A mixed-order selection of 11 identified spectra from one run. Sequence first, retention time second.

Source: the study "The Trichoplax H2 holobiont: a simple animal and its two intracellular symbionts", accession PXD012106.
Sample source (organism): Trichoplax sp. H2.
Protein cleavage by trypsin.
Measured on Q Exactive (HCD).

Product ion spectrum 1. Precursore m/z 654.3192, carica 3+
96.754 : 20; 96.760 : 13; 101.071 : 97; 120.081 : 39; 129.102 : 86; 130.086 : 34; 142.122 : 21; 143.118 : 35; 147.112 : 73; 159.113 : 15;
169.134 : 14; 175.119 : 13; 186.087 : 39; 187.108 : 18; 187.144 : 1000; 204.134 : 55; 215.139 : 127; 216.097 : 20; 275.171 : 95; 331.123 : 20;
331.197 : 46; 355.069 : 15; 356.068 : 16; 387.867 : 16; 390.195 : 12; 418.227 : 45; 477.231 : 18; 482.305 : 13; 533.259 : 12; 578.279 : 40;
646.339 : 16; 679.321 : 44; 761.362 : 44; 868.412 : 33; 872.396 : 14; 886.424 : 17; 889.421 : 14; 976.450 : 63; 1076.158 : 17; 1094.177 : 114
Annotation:
147.112	y1+ +K
331.197	y3+ +PS
418.227	y4+ +S
533.259	y5+ +D
646.339	y6+ +I
761.362	y7+ +D
889.421	y8+ +Q
976.450	y9+ +S
186.087	b2+ +GQ
886.424	b8+
129.102	y1-H2O+
130.086	y1-NH3+
872.396	y8-NH3+
868.412	b8-H2O+
101.071	imm. Q
Best candidate: GQQKDLESVSQDIDSPSK
How sure: 99%
RT: 319.9 min

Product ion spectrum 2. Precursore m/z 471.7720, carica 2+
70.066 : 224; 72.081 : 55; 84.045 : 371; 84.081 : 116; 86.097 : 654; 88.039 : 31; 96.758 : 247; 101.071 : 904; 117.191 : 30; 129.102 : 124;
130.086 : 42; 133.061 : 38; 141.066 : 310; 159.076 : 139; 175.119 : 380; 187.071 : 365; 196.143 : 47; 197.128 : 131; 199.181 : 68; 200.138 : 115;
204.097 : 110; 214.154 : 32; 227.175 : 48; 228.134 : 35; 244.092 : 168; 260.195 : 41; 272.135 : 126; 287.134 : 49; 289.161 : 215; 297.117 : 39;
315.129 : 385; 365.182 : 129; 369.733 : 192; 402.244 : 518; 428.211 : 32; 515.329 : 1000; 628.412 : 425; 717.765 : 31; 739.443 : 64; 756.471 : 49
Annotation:
175.119	y1+ +R
289.161	y2+ +N
402.244	y3+ +I
515.329	y4+ +L
628.412	y5+ +I
756.471	y6+ +Q
187.071	b2+ +AD
315.129	b3+ +Q
428.211	b4+ +I
272.135	y2-NH3+
739.443	y6-NH3+
297.117	b3-H2O+
159.076	a2+
287.134	a3+
199.181	internal IL-CO
200.138	internal IN-CO
227.175	internal IL
228.134	internal IN
244.092	internal DQ
84.045	imm. Q-NH3
86.097	imm. L/I
88.039	imm. D
101.071	imm. Q
Best candidate: ADQILINR
How sure: 99%
RT: 286.8 min

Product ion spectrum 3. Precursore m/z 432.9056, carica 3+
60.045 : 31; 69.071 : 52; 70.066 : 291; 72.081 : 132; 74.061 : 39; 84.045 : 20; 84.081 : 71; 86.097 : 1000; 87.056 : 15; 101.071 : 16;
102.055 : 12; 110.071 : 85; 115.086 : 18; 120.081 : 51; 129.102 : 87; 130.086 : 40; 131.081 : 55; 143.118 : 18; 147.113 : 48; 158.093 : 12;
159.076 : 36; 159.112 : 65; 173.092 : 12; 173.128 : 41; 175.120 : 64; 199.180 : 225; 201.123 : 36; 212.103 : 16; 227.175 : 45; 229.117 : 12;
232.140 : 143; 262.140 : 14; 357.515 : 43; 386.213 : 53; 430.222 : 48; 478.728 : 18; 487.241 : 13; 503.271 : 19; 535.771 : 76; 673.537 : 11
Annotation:
175.120	y1+ +R
232.140	y2+ +G
503.271	y4+ +RD
430.222	y8++
487.241	y9++ +N
535.771	y10++ +P
357.515	y10+++
227.175	b2+ +II
158.093	y1-NH3+
478.728	y9-NH3++
199.180	a2+
212.103	internal PN
70.066	imm. P
86.097	imm. L/I
87.056	imm. N
Best candidate: IIPNGIADRDGR
How sure: 99%
RT: 328.5 min

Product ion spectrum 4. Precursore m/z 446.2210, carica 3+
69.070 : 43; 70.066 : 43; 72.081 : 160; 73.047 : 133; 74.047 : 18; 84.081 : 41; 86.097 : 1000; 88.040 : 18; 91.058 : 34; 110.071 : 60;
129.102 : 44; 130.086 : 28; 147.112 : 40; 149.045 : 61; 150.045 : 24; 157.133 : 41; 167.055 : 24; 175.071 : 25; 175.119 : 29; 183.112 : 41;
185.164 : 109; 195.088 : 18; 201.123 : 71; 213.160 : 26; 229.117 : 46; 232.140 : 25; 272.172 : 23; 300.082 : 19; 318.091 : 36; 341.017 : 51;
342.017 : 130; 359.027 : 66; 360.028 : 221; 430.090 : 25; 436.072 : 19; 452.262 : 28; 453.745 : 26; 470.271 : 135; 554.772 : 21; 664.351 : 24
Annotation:
175.119	y1+ +R
272.172	y2+ +P
470.271	y4+ +PT
664.351	y6+ +GH
453.745	y8++ +LE
554.772	y10++ +SD
229.117	b2+ +ID
452.262	y4-H2O+
201.123	a2+
195.088	internal GH
300.082	internal DSD-H2O
318.091	internal DSD
70.066	imm. P
86.097	imm. L/I
88.040	imm. D
110.071	imm. H
Best candidate: IDSDLEGHPTPR
How sure: 99%
RT: 309.0 min

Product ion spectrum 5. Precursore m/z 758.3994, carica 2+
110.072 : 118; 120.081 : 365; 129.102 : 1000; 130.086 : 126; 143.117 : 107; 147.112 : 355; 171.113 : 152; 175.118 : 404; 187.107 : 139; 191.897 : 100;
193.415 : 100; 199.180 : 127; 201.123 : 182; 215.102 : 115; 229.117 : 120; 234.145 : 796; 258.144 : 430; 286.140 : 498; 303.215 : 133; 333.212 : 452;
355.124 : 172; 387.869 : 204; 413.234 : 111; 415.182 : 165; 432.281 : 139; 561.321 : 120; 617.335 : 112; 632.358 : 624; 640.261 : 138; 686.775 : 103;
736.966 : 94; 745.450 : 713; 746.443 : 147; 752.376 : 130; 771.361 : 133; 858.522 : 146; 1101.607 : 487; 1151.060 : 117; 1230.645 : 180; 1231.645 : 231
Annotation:
147.112	y1+ +K
234.145	y2+ +S
333.212	y3+ +V
432.281	y4+ +V
561.321	y5+ +E
632.358	y6+ +A
745.450	y7+ +L
858.522	y8+ +L
1101.607	y10+ +DQ
1230.645	y11+ +E
286.140	b3+ +DGL
415.182	b4+ +E
771.361	b7+ +DQL
129.102	y1-H2O+
130.086	y1-NH3+
640.261	b6-H2O+
258.144	a3+
143.117	internal GL-CO
171.113	internal GL
187.107	internal VS
201.123	internal EV-CO
229.117	internal EV
1231.645	y11+ isotope
Best candidate: DGLEDQLLAEVVSK
How sure: 99%
RT: 385.7 min

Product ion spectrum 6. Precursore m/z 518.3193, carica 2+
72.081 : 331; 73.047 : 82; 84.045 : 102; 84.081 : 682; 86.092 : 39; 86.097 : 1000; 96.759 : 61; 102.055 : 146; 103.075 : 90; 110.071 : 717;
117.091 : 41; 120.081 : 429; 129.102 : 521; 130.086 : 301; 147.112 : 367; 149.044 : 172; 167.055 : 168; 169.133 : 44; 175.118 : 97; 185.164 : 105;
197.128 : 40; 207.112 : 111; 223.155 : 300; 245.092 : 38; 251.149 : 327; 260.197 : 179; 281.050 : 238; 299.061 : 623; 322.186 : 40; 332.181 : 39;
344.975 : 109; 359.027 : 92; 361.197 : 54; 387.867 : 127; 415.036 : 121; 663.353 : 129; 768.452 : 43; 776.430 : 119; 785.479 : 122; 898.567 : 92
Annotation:
147.112	y1+ +K
260.197	y2+ +L
785.479	y7+
898.567	y8+ +L
251.149	b2+ +HL
663.353	b6+
332.181	b6++
776.430	b7+ +L
129.102	y1-H2O+
130.086	y1-NH3+
768.452	y7-NH3+
361.197	b3-H2O+
223.155	a2+
84.045	imm. Q-NH3
84.081	imm. K-NH3
86.097	imm. L/I
110.071	imm. H
Best candidate: HLQNIGLLK
How sure: 99%
RT: 367.9 min

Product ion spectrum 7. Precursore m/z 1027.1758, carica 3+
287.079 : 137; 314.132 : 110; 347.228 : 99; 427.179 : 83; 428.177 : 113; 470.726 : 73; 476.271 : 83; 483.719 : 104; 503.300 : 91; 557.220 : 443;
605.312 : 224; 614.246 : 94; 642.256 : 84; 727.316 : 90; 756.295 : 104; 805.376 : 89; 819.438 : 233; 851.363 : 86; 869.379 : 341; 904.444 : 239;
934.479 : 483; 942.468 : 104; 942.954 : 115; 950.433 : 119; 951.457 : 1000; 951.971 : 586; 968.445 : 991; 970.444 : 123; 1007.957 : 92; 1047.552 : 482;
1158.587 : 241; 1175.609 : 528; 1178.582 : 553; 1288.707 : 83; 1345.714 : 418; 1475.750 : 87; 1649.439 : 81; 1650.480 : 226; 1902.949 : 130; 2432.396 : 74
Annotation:
347.228	y3+ +SLK
476.271	y4+ +E
605.312	y5+ +E
819.438	y7+ +TL
1047.552	y9+ +ID
1175.609	y10+ +Q
1345.714	y12+ +GI
642.256	b5+
756.295	b6+ +N
869.379	b7+ +I
968.445	b8+ +V
1178.582	b10+ +PI
1158.587	y10-NH3+
942.468	y17-H2O++
942.954	y17-NH3++
805.376	b7-CH4SO+
851.363	b7-H2O+
904.444	b8-CH4SO+
950.433	b8-H2O+
314.132	internal PTD
428.177	internal PTDN
557.220	internal PTDNE
Best candidate: EDM(ox)HLNIVPIPTDNEGIQIDTLEESLK
How sure: 99%
RT: 393.8 min

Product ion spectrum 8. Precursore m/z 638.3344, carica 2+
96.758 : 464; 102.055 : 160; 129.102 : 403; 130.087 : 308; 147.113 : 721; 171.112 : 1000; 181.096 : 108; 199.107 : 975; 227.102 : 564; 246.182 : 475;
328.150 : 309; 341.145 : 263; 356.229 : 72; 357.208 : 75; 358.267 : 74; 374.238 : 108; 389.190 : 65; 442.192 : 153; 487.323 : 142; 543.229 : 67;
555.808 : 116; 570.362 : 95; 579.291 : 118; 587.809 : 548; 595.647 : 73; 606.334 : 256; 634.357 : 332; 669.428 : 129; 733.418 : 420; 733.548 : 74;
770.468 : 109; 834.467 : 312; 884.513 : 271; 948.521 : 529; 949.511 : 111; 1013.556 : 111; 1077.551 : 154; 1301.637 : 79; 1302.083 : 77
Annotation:
147.113	y1+ +K
246.182	y2+ +V
374.238	y3+ +Q
487.323	y4+ +L
634.357	y5+ +M(ox)
733.418	y6+ +V
834.467	y7+ +T
948.521	y8+ +N
1077.551	y9+ +E
587.809	y10++ +P
199.107	b2+ +TP
328.150	b3+ +E
442.192	b4+ +N
129.102	y1-H2O+
130.087	y1-NH3+
356.229	y3-H2O+
357.208	y3-NH3+
570.362	y5-CH4SO+
669.428	y6-CH4SO+
884.513	y8-CH4SO+
1013.556	y9-CH4SO+
555.808	y10-CH4SO++
579.291	y10-NH3++
181.096	b2-H2O+
171.112	a2+
606.334	precursor-CH4SO++
227.102	internal PE
341.145	internal PEN
102.055	imm. E
Best candidate: TPENTVM(ox)LQVK
How sure: 99%
RT: 275.1 min

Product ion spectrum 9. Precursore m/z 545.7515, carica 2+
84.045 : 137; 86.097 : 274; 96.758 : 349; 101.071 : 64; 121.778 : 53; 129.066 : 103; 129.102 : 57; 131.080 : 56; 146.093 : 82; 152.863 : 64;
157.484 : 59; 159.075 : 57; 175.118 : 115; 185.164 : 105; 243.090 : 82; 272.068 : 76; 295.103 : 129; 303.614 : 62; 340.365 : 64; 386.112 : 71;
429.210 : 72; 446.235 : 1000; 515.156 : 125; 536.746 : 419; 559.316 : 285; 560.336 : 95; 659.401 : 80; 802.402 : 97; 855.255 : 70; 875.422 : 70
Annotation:
175.118	y1+ +R
446.235	y4+ +PSS
559.316	y5+ +L
802.402	y7+ +NE
429.210	y4-NH3+
272.068	b2-NH3+
386.112	b3-NH3+
515.156	b4-NH3+
101.071	a1+
536.746	precursor-H2O++
84.045	imm. E-H2O
86.097	imm. L/I
Best candidate: QC(cam)NELPSSR
How sure: 99%
RT: 199.5 min

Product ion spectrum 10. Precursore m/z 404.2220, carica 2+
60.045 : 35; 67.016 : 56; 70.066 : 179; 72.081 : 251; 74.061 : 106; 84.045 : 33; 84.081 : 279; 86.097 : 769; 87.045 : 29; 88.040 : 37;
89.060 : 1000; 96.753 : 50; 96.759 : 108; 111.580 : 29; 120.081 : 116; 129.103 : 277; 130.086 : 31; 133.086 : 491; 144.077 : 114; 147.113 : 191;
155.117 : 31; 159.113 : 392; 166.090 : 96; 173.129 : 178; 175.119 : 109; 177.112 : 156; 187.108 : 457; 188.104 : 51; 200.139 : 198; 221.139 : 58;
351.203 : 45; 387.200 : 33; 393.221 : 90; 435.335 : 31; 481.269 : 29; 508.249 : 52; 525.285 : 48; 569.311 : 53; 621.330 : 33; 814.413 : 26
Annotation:
175.119	y1+ +R
393.221	y3+ +AF
508.249	y4+ +D
621.330	y5+ +I
187.108	b2+ +SV
60.045	a1+
159.113	a2+
72.081	imm. V
86.097	imm. L/I
88.040	imm. D
120.081	imm. F
Best candidate: SVIDAFR
How sure: 95%
RT: 330.8 min

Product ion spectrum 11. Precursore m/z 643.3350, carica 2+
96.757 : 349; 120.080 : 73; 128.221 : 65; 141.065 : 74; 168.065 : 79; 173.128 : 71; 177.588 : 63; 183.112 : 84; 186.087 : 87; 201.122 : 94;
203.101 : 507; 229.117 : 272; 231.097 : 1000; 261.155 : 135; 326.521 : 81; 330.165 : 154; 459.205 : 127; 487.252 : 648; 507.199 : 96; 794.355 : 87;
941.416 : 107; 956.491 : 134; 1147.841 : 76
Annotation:
261.155	y2+ +NK
487.252	y4+ +PE
956.491	y8+
231.097	b2+ +TE
330.165	b3+ +V
459.205	b4+ +E
203.101	a2+
201.122	internal EV-CO
229.117	internal EV
Best candidate: TEVEVIQPENK
How sure: 99%
RT: 252.4 min